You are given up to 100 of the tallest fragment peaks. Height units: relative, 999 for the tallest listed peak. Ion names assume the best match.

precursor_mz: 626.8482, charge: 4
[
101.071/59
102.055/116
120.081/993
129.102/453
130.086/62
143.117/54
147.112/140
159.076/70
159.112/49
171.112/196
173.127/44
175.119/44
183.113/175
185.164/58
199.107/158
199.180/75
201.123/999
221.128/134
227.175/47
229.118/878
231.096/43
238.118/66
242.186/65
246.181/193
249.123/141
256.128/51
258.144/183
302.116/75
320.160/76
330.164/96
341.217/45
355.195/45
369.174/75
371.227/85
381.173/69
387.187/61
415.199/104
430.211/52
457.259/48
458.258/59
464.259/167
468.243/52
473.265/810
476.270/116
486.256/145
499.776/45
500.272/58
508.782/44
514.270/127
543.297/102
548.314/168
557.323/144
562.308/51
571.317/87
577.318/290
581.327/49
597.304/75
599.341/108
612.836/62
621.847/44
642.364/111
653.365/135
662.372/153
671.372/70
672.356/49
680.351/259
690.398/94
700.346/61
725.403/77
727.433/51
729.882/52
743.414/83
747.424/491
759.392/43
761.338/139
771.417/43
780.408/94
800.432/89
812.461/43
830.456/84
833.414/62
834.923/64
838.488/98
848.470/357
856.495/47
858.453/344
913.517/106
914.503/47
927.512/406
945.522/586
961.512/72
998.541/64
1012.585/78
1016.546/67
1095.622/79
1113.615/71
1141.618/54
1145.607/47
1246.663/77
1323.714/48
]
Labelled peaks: 201.123 a2 | 120.081 imm(F) | 229.118 b2 | 473.265 y9++ | 945.522 y9 | 747.424 y7 | 129.102 y1-H2O | 927.512 y9-H2O | 848.470 y8 | 577.318 y5 | 171.112 GL internal | 246.181 y2 | 258.144 TGV internal | 464.259 y9-H2O++ | 199.107 PT internal | 662.372 b13-H2O++ | 486.256 b5 | 249.123 TF internal | 147.112 y1 | 221.128 TF-CO internal | 514.270 PGM(+15.99)LV internal | 102.055 imm(E) | 476.270 y4 | 599.341 b6 | 415.199 PGM(+15.99)L internal | 330.164 b3 | 690.398 y6 | 571.317 b11++ | 371.227 TGVI internal | 830.456 y8-H2O | 1246.663 y12-H2O | 320.160 TFA internal | 302.116 PGM(+15.99) internal | 369.174 b4-H2O | 159.076 TG internal | 671.372 b13++ | 238.118 PTG-H2O internal | 242.186 IK internal | 998.541 y10-H2O | 130.086 y1-NH3 | 387.187 b4 | 458.258 y4-H2O | 500.272 y10-NH3++ | 143.117 GL-CO internal | 1141.618 b11 | 430.211 KPGM(+15.99) internal | 468.243 b5-H2O | 562.308 b11-H2O++ | 727.433 b7 | 256.128 PTG internal | 581.327 b6-H2O | 1145.607 y11-H2O | 499.776 y10-H2O++ | 508.782 y10++ | 771.417 b15-H2O++ | 231.096 ET internal
Suggested sequence: VETGVIKPGM(+15.99)LVTFAPTGLTTEVK
Posterior probability: 0.99
Modifications: oxidation on M10 | Molecular formula: C113H190N26O35S | Calculated mass: 2503.3608 Da | Intensity explained: 73% | Source protein: Elongation factor 1-alpha (AXG93_4620s1140, A0A176VWX1) | Organism: Marchantia polymorpha | Observed mass: 2503.364 Da | Order taken from the database: V1-E2, P8-L11, V12-T13, T21-E22

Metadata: organism=Marchantia polymorpha. Proteins were proteolysed with trypsin. Which instrument and fragmentation? Q Exactive Plus and HCD.